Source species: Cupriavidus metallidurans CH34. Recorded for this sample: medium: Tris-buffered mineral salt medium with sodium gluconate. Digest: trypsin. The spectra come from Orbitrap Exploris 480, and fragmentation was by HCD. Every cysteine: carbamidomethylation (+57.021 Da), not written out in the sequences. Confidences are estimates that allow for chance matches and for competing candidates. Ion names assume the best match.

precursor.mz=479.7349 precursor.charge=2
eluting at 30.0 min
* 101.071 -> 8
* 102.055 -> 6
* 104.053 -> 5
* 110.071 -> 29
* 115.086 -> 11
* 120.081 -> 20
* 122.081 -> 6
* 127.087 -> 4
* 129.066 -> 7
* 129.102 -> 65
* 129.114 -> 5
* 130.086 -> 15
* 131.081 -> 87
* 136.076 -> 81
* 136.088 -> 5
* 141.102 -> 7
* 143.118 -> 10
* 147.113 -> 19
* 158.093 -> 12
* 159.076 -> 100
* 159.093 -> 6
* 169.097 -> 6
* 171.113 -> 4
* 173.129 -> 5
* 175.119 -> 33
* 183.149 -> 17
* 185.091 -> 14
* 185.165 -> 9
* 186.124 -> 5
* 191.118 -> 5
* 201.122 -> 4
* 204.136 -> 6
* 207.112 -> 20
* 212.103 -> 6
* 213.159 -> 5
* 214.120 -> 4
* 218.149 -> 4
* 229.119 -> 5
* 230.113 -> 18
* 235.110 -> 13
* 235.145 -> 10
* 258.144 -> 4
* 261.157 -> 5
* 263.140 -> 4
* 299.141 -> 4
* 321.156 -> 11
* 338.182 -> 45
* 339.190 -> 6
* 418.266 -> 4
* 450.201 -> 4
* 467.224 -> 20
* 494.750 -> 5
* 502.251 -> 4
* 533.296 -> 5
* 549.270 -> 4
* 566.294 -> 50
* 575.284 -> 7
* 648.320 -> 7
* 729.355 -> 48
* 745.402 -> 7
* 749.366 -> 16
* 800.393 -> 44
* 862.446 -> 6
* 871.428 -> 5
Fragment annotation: y1 175.12; y2 338.18; y3 467.22; y4 566.29; y5 729.36; y6 800.39; y7 871.43; b2 159.08; b3 230.11; y1-NH3 158.09; y2-NH3 321.16; y3-NH3 450.20; y4-NH3 549.27; b3-H2O 212.10; a2 131.08; int VE-CO 201.12; int VE 229.12; int YV-CO 235.15; int YV 263.14; immonium E 102.06; immonium R 129.11; immonium Y 136.08
Proposed peptide: SAAYVEYR, 0.99
Backbone bonds with an ion: 7 of 7 | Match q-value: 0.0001 | From protein: Chaperone SurA (surA, Q1LRA3) | Organism: Cupriavidus metallidurans | Precursor neutral mass: 957.455 Da | Stretches of unproven order: none